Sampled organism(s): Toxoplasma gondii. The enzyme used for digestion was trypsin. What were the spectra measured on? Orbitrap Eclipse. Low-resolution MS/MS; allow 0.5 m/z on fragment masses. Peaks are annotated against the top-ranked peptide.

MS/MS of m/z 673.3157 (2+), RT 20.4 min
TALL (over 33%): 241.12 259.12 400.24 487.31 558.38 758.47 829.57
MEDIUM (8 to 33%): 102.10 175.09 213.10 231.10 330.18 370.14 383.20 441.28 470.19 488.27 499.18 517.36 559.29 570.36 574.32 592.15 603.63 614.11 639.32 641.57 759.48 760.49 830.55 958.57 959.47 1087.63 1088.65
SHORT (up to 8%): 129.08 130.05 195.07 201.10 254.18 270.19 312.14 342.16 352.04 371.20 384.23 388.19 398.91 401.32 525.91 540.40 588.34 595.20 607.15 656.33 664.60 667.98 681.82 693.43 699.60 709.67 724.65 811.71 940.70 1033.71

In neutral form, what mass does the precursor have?
Result 1344.617 Da; calc: (m/z − 1.00728) × 2.

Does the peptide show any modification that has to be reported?
Negative.

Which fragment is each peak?
y_1 at 175.09 | y_3 at 400.24 | y_4 at 487.31 | y_5 at 558.38 | y_7 at 758.47 | y_8 at 829.57 | y_9 at 958.57 | y_10 at 1087.63 | b_2 at 259.12 | b_3 at 388.19 | b_4 at 517.36 | b_5 at 588.34 | y_3-NH3 at 383.20 | y_4-NH3 at 470.19 | y_5-H2O at 540.40 | b_2-H2O at 241.12 | b_3-H2O at 370.14 | b_4-H2O at 499.18 | b_5-H2O at 570.36 | a_1 at 102.10 | a_2 at 231.10 | precursor-H2O²⁺ at 664.60 | y_3-NH3 M+1 at 384.23 | y_3 M+1 at 401.32 | y_4 M+1 at 488.27 | y_5 M+1 at 559.29 | y_7 M+1 at 759.48 | y_8 M+1 at 830.55 | y_9 M+1 at 959.47 | y_10 M+1 at 1088.65

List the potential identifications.
EEEEASLASPQR, probability 0.99